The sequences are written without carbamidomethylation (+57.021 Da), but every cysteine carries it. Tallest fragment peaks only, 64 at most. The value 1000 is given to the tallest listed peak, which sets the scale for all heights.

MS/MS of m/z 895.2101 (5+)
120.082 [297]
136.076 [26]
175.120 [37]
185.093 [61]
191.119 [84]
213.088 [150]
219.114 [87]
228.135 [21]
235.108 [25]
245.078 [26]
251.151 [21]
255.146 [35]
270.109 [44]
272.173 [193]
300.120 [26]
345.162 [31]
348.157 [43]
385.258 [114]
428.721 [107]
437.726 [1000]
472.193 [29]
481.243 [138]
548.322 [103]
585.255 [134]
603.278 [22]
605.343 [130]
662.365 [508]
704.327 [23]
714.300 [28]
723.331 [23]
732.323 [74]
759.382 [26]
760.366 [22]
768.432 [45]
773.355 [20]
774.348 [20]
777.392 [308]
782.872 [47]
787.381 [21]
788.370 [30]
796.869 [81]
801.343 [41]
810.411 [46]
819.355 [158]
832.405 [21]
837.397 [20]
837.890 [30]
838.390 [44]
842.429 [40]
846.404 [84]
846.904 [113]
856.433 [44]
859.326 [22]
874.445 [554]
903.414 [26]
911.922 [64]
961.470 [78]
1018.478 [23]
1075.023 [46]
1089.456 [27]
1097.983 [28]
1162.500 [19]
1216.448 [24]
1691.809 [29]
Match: FAESTEISELSHNFVMVNLEDEEEPKDEDFSPDGGYIPR
How sure: secure, 99%
Chemical formula: C195H287N47O72S | Error: +4.0 ppm | Source protein: Thioredoxin domain-containing protein 12 (TXNDC12, O95881) | Location: 76-114 | Organism: Homo sapiens | Order taken from the database: F1-A2, S4-N13, V17-N18, D21-E24, P25-F30
Fragment ions: 437.726 (y8(2+)) | 874.445 (y8) | 662.365 (y6) | 777.392 (y7) | 120.082 (imm. F) | 272.173 (y2) | 213.088 (int(PD)) | 481.243 (y9(2+)) | 585.255 (int(PKDED)) | 605.343 (y5) | 385.258 (y3) | 846.904 (y15(2+)) | 428.721 (y8-H2O(2+)) | 548.322 (y4) | 219.114 (b2) | 191.119 (a2) | 846.404 (b15(2+)) | 796.869 (b14(2+)) | 961.470 (y9) | 732.323 (y19(3+)) | 911.922 (b16(2+)) | 185.093 (int(SP)) | 1075.023 (b19(2+)) | 856.433 (y8-H2O) | 838.390 (y15-NH3(2+)) | 270.109 (int(PDG)) | 348.157 (b3) | 175.120 (y1) | 255.146 (y2-NH3) | 345.162 (int(MVN)) | 837.890 (b15-NH3(2+)) | 1691.809 (b15) | 1097.983 (y19(2+)) | 300.120 (int(SPD)) | 903.414 (b16-NH3(2+)) | 136.076 (imm. Y) | 245.078 (int(ED)) | 759.382 (y7-H2O) | 235.108 (int(FS)) | 1018.478 (b18(2+)) | 723.331 (b13(2+)) | 603.278 (int(PDGGYI)) | 228.135 (int(NL)) | 837.397 (b15-H2O(2+)) | 1162.500 (y20(2+))

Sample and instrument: Species: Homo sapiens. Proteolysis: trypsin. The data were collected using HCD fragmentation.